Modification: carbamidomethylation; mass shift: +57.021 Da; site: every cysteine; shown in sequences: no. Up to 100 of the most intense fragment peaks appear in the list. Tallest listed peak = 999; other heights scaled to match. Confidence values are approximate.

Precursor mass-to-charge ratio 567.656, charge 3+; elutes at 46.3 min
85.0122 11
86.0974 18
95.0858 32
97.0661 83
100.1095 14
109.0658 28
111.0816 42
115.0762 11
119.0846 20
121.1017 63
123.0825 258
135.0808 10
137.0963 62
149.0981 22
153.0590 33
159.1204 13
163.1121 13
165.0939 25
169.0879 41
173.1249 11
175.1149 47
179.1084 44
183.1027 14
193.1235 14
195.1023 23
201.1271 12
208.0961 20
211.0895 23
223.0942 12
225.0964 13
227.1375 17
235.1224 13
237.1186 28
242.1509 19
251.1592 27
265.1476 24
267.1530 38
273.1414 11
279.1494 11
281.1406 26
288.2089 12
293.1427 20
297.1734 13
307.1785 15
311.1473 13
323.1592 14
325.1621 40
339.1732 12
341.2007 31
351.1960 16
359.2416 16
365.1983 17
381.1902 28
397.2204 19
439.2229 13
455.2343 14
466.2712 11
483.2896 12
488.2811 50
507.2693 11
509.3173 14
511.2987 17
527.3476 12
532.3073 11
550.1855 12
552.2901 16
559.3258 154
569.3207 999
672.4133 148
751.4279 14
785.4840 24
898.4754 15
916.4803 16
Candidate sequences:
* IQVIDISM(ox)ILAEAIR [0.99]
Mods: oxidation on M8
Calculated mass: 1699.9542 Da
Share of listed intensity explained: 48%
Cleavages seen: 7 of 14
Observed mass: 1699.946 Da
Order not shown by the fragments: I1-Q2, V3-D5, I6-M8, A13-R15
Fragment assignments: 359.2416 (y3+) | 488.2811 (y4+) | 559.3258 (y5+) | 672.4133 (y6+) | 785.4840 (y7+) | 242.1509 (b2+) | 569.3207 (b5+) | 916.4803 (b8+) | 751.4279 (b7-H2O+) | 898.4754 (b8-H2O+) | 86.0974 (L/I immonium)

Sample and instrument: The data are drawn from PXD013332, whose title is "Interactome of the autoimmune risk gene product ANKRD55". Material from Homo sapiens was analysed. Sample conditions: strain: HEK293; material: cells; genotype: overexpression of FLAG-ANKRD55 isoform 001; extract: total protein extract, FLAG immunoprecipitate; method: nanoLC-MS/MS, LTQ Orbitrap XL, DDA CID. Digested with trypsin. Ions fragmented via CID.